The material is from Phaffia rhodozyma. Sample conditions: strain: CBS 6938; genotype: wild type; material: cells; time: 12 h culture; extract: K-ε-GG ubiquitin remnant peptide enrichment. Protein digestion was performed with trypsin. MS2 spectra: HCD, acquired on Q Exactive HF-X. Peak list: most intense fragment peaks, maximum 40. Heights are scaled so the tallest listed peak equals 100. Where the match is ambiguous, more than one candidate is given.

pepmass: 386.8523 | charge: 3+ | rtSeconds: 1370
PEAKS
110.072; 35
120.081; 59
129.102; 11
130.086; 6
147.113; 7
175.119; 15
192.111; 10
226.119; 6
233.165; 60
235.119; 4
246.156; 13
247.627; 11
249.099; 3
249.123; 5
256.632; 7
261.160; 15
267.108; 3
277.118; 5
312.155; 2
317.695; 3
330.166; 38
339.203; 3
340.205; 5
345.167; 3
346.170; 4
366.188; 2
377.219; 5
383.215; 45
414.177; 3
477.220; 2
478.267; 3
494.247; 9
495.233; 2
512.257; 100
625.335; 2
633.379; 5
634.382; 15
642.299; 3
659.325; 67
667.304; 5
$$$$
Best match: FTDKYEEAR (prob. 55%)
Observed mass: 1157.535 Da
Fragment assignments:
120.081	immonium F
175.119	y1
246.156	y2
249.123	b2
667.304	y5